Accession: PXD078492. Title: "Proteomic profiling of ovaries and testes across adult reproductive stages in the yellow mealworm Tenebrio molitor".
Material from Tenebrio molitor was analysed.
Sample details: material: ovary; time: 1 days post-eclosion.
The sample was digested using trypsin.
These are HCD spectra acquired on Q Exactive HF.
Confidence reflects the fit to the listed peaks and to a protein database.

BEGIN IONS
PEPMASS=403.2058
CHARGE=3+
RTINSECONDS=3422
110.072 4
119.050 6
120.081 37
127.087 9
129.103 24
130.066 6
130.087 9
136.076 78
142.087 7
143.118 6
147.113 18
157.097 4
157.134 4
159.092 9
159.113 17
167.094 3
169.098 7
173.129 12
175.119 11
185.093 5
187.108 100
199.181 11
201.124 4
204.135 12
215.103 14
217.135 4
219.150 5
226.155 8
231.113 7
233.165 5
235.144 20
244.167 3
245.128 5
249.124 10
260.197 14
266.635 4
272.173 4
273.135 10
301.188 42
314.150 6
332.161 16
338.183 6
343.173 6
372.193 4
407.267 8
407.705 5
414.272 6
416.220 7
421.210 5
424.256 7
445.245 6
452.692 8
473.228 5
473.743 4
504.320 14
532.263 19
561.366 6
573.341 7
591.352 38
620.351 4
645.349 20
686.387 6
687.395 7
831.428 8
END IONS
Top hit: YVNWIH(+57.02)YR
Probability correct: 0.75
Labelled peaks: imm. Y at 136.076 | y4 at 645.349 | a2 at 235.144 | y3 at 532.263 | y1 at 175.119 | imm. W at 159.092 | y5 at 831.428 | y5²⁺ at 416.220 | y2 at 338.183 | y5-NH3²⁺ at 407.705 | b2-H2O at 245.128 | imm. H at 110.072 | y3²⁺ at 266.635